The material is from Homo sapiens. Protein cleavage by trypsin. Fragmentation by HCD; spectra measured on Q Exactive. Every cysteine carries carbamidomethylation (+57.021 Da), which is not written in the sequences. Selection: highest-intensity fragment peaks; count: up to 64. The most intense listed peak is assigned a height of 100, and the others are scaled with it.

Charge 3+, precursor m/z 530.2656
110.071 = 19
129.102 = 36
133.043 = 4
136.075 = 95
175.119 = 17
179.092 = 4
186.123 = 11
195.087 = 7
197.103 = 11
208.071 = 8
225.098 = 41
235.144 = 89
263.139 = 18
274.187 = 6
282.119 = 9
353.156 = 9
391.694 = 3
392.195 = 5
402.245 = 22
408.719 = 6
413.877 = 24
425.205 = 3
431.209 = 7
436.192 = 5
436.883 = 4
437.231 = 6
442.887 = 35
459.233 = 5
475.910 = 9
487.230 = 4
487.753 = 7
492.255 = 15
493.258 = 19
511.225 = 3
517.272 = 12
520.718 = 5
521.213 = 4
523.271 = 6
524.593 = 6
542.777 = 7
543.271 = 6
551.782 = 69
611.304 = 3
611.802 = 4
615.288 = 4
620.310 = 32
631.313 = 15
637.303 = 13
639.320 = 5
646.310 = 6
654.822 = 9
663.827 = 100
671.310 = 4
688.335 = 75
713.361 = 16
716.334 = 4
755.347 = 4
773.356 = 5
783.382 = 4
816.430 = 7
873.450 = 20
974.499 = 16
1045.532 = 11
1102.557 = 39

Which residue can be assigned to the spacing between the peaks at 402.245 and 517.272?
The spacing of 115.027 matches aspartate (D), whose residue mass is 115.027.

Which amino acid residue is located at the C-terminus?
Arginine (R)

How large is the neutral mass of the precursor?
Subtract 1.00728 from the m/z and multiply the result by 3: 1587.775 Da.

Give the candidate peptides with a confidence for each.
  YVSHGATGKGNDQVR - firm

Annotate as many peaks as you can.
110.071 [immonium H], 136.075 [immonium Y], 175.119 [y1], 186.123 [int(GK)], 195.087 [int(HG)], 197.103 [int(SH-CO)], 225.098 [int(SH)], 235.144 [a2], 263.139 [b2], 274.187 [y2], 282.119 [int(SHG)], 353.156 [int(SHGA)], 402.245 [y3], 408.719 [y7²⁺], 413.877 [y12³⁺], 437.231 [y8²⁺], 442.887 [y13³⁺], 459.233 [a4], 475.910 [y14³⁺], 487.230 [b4], 487.753 [y9²⁺], 517.272 [y4], 523.271 [y10²⁺], 524.593 [parent-NH3³⁺], 542.777 [y11-H2O²⁺], 543.271 [y11-NH3²⁺], 551.782 [y11²⁺], 611.304 [y12-H2O²⁺], 611.802 [y12-NH3²⁺], 615.288 [b6], 620.310 [y12²⁺], 631.313 [y5], 654.822 [y13-H2O²⁺], 663.827 [y13²⁺], 671.310 [y6-NH3], 688.335 [y6], 713.361 [y14²⁺], 716.334 [b7], 755.347 [b8-H2O], 773.356 [b8], 816.430 [y7], 873.450 [y8], 974.499 [y9], 1045.532 [y10], 1102.557 [y11]